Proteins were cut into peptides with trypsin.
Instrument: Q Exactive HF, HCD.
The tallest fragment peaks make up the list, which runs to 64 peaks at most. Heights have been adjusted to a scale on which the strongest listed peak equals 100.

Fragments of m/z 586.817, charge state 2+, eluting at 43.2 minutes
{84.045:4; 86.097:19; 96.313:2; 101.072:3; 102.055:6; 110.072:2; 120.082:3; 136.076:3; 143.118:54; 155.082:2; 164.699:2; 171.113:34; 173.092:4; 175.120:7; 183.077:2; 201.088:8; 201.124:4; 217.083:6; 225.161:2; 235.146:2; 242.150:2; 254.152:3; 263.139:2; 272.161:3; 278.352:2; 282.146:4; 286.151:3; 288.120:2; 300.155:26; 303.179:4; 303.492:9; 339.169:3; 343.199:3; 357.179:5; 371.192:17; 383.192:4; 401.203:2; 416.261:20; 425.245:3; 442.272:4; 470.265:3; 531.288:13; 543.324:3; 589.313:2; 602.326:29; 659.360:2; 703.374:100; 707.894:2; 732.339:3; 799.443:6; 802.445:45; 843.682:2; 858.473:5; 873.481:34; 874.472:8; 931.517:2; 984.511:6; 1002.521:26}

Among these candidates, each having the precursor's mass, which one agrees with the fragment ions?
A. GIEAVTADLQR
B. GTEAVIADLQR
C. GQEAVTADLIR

Candidate A. Series b and y, matched ions: 13 for A, 6 for B and 1 for C.

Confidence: 0.99
Fragment annotation: immonium E-H2O 84.045, immonium L/I 86.097, immonium Q 101.072, immonium E 102.055, a2+ 143.118, internal TA-H2O 155.082, b2+ 171.113, internal TA 173.092, y1+ 175.120, internal EA-H2O 183.077, internal EA 201.088, internal VT 201.124, internal LQ 242.150, a3+ 272.161, b3-H2O+ 282.146, y2-NH3+ 286.151, internal TAD 288.120, b3+ 300.155, y2+ 303.179, a4+ 343.199, internal DLQ 357.179, b4+ 371.192, internal EAVT 401.203, y3+ 416.261, b5+ 470.265, y4+ 531.288, y5+ 602.326, y6+ 703.374, y7+ 802.445, y8+ 873.481, y9-H2O+ 984.511, y9+ 1002.521